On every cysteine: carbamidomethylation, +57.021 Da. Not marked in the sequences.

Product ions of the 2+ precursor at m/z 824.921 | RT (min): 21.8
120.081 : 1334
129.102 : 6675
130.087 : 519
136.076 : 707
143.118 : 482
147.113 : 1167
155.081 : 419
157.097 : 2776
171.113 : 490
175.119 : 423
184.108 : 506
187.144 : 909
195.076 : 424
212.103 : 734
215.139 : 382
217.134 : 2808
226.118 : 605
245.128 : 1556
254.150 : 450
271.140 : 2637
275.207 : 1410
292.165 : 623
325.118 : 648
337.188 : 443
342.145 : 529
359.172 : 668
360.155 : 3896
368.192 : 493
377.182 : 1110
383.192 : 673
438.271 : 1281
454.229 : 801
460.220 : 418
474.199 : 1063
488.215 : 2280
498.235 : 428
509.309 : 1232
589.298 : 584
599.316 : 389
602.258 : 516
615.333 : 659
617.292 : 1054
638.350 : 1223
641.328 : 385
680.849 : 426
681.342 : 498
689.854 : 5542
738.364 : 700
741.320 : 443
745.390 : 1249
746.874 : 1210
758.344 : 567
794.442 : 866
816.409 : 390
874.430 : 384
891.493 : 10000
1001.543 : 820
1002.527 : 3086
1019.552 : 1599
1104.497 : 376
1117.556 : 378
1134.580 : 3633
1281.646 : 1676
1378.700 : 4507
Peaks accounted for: 147.113 (y1), 275.207 (y2), 438.271 (y3), 509.309 (y4), 638.350 (y5), 794.442 (y7), 891.493 (y8), 1019.552 (y9), 1134.580 (y10), 1281.646 (y11), 641.328 (y11²⁺), 1378.700 (y12), 689.854 (y12²⁺), 746.874 (y13²⁺), 157.097 (b2), 271.140 (b3), 368.192 (b4), 758.344 (b7), 130.087 (y1-NH3), 1001.543 (y9-H2O), 1002.527 (y9-NH3), 1117.556 (y10-NH3), 680.849 (y12-H2O²⁺), 681.342 (y12-NH3²⁺), 738.364 (y13-NH3²⁺), 498.235 (b5-NH3), 741.320 (b7-NH3), 129.102 (a2), 816.409 (precursor-NH3²⁺), 155.081 (internal-PG), 184.108 (internal-NP-CO), 212.103 (internal-NP), 217.134 (internal-PF-CO), 226.118 (internal-QP), 245.128 (internal-PF), 254.150 (internal-PGV), 292.165 (internal-YK), 359.172 (internal-NPF), 360.155 (internal-PFD), 383.192 (internal-PGVE), 454.229 (internal-PGVEA), 474.199 (internal-NPFD), 488.215 (internal-PFDQ), 617.292 (internal-PGVEAY), 120.081 (F immonium), 136.076 (Y immonium)
Best hit: GVNPFDQPGVEAYKK [99%]
Mods: none
Chemical formula: C75H113N19O23
Monoisotopic mass: 1647.8257 Da
Bond coverage: 12 of 14
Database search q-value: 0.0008
Measured neutral mass: 1647.827 Da
Order taken from the database: G1-V2, G9-V10

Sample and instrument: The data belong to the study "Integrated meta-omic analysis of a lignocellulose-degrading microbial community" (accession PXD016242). Protein digestion was performed with trypsin. How were the spectra acquired? On Q Exactive, using HCD.